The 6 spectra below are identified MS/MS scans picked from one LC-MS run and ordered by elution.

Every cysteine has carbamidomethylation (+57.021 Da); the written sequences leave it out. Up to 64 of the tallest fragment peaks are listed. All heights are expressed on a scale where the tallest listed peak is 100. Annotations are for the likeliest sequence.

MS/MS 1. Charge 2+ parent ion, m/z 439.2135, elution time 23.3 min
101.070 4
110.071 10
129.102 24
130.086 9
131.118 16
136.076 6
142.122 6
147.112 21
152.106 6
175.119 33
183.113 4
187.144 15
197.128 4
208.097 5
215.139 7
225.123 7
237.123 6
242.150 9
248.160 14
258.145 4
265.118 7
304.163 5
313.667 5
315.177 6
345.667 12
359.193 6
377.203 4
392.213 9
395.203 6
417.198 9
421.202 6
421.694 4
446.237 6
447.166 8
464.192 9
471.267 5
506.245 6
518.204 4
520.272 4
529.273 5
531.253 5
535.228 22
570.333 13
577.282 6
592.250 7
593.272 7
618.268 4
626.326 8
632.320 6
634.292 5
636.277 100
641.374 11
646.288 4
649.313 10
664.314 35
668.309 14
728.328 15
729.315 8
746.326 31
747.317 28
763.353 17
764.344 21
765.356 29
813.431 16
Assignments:
mz,ion
175.119,y1 +R
304.163,y2 +E
464.192,y3 +C
535.228,y4 +A
636.277,y5 +T
764.344,y6 +Q
242.150,b2 +LQ
447.166,y3-NH3
518.204,y4-NH3
618.268,y5-H2O
746.326,y6-H2O
747.317,y6-NH3
225.123,b2-NH3
101.070,Imm-Q
Top candidate: LQTACER - firm, 99%
PTMs: only the fixed ones; Calculated mass: 876.4124 Da; Share of listed intensity explained: 37%; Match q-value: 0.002
Likely co-fragmented peptide: LTSAEETK, charge 2, m/z 439.73; its peaks: y1 147.112, b2 215.139, y2 248.160, y3 377.203, y4 506.245, y5 577.282, y6 664.314

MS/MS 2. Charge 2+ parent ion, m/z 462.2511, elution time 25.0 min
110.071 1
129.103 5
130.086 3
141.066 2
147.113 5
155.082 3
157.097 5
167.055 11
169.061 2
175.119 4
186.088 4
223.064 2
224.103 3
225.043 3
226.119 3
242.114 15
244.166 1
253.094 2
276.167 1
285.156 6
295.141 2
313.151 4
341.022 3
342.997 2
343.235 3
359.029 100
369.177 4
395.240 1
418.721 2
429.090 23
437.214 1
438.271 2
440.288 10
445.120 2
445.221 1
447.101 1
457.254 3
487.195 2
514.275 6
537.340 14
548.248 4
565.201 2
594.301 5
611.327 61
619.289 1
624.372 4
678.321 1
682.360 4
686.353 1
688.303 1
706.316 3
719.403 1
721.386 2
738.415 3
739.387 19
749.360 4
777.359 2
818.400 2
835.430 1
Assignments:
mz,ion
147.113,y1 +K
343.235,y3 +PV
440.288,y4 +P
537.340,y5 +P
624.372,y6 +S
738.415,y7 +N
186.088,b2 +AN
678.321,b7
129.103,y1-H2O
130.086,y1-NH3
721.386,y7-NH3
835.430,y8-NH3
169.061,b2-NH3
Top candidate: ANNSPPPVK - good, 90%
PTMs: none; Calculated mass: 922.4872 Da; Share of listed intensity explained: 15%; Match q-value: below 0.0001

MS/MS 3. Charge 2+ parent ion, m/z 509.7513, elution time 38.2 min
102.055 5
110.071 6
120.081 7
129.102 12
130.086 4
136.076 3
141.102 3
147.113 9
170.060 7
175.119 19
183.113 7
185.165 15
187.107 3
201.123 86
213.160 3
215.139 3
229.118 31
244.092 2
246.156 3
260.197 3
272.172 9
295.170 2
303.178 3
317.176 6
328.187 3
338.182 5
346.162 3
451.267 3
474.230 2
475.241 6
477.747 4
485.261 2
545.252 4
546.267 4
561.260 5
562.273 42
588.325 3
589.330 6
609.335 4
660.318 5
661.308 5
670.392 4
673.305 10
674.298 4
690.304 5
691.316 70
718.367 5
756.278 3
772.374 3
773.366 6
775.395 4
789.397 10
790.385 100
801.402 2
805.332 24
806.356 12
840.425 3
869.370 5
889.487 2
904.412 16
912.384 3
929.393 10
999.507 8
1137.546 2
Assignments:
mz,ion
175.119,y1 +R
338.182,y2 +Y
475.241,y3 +H
562.273,y4 +S
691.316,y5 +E
346.162,y5++
790.385,y6 +V
229.118,b2 +DI
328.187,b3 +V
545.252,y4-NH3
673.305,y5-H2O
772.374,y6-H2O
201.123,a2
185.165,IV-CO internal
213.160,IV internal
102.055,Imm-E
110.071,Imm-H
136.076,Imm-Y
Top candidate: DIVESHYR - firm, 99%
PTMs: none; Calculated mass: 1017.4880 Da; Share of listed intensity explained: 62%; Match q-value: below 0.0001

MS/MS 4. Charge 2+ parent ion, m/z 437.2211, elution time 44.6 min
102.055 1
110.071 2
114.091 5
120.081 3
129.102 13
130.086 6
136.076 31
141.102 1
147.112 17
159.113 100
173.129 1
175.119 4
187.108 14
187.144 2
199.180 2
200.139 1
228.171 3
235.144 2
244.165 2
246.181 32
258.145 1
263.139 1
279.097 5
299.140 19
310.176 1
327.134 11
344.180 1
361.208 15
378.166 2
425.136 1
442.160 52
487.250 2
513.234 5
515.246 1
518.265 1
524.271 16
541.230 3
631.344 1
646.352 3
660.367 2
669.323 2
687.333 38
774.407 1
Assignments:
mz,ion
147.112,y1 +K
246.181,y2 +V
361.208,y3 +D
524.271,y4 +Y
687.333,y5 +Y
187.108,b2 +SV
513.234,b4 +YY
129.102,y1-H2O
130.086,y1-NH3
228.171,y2-H2O
344.180,y3-NH3
669.323,y5-H2O
159.113,a2
235.144,VY-CO internal
263.139,VY internal
279.097,YD internal
299.140,YY-CO internal
327.134,YY internal
378.166,YDV internal
442.160,YYD internal
541.230,VYYD internal
136.076,Imm-Y
Top candidate: SVYYDVK - firm, 99%
PTMs: none; Calculated mass: 872.4280 Da; Share of listed intensity explained: 91%; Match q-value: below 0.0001

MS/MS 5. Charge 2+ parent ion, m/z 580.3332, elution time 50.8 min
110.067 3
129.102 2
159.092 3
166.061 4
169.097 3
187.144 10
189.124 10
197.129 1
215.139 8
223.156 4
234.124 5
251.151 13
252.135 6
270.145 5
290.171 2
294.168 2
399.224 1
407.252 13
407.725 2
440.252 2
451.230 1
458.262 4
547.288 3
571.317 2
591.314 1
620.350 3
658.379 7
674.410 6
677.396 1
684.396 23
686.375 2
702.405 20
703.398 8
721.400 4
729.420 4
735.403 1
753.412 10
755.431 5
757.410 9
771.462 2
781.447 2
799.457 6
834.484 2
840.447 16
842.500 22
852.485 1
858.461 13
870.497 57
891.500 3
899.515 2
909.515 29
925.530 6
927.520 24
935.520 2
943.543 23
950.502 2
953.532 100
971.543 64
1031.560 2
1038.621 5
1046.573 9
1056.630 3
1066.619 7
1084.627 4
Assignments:
mz,ion
189.124,y2 +IG
290.171,y3 +T
458.262,y5 +PA
753.412,y8 +PPT
909.515,y9 +R
1046.573,y10 +H
251.151,b2 +LH
407.252,b3 +R
702.405,b6 +PPT
799.457,b7 +P
870.497,b8 +A
971.543,b9 +T
1084.627,b10 +I
440.252,y5-H2O
735.403,y8-H2O
891.500,y9-H2O
684.396,b6-H2O
781.447,b7-H2O
852.485,b8-H2O
953.532,b9-H2O
1066.619,b10-H2O
223.156,a2
674.410,a6
771.462,a7
842.500,a8
943.543,a9
1056.630,a10
169.097,PA internal
187.144,TI-CO internal
197.129,TI-H2O internal
215.139,TI internal
252.135,TPA-H2O internal
270.145,TPA internal
294.168,HR internal
Top candidate: LHRPPTPATIG - firm, 99%
PTMs: none; Calculated mass: 1158.6509 Da; Share of listed intensity explained: 76%; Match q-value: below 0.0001

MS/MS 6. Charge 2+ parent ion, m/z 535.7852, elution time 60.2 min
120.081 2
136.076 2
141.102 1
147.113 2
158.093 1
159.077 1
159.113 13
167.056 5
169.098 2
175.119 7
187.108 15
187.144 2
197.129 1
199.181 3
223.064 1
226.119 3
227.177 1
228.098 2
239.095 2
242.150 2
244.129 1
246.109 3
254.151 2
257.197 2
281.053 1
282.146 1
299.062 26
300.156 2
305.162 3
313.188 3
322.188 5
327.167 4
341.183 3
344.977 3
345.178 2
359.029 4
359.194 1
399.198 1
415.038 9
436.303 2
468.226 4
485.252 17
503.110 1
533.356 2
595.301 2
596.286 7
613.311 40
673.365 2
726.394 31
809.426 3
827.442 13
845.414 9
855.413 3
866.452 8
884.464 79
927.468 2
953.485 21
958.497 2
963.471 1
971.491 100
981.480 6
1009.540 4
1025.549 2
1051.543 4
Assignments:
mz,ion
175.119,y1 +R
322.188,y2 +F
485.252,y3 +Y
613.311,y4 +Q
726.394,y5 +I
827.442,y6 +T
884.464,y7 +G
971.491,y8 +S
187.108,b2 +VS
244.129,b3 +G
345.178,b4 +T
158.093,y1-NH3
305.162,y2-NH3
468.226,y3-NH3
595.301,y4-H2O
596.286,y4-NH3
809.426,y6-H2O
866.452,y7-H2O
953.485,y8-H2O
169.098,b2-H2O
226.119,b3-H2O
327.167,b4-H2O
159.113,a2
159.077,GT internal
228.098,SGT-H2O internal
242.150,IQ internal
246.109,SGT internal
359.194,SGTI internal
120.081,Imm-F
136.076,Imm-Y
Top candidate: VSGTIQYFR - firm, 99%
PTMs: none; Calculated mass: 1069.5556 Da; Share of listed intensity explained: 78%; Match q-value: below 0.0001

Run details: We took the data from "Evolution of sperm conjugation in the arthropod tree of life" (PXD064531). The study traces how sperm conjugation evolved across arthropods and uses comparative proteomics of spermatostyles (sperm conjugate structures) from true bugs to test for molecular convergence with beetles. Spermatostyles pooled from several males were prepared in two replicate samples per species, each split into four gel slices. Conditions of this sample: organism: Cuerna striata; material: spermatostyles (pooled from several males); extract: SDS-PAGE gel slice, in-gel tryptic digest; fraction: gel slice 2. The proteins had been digested by trypsin. The experiment used Orbitrap Fusion Lumos as its mass spectrometer.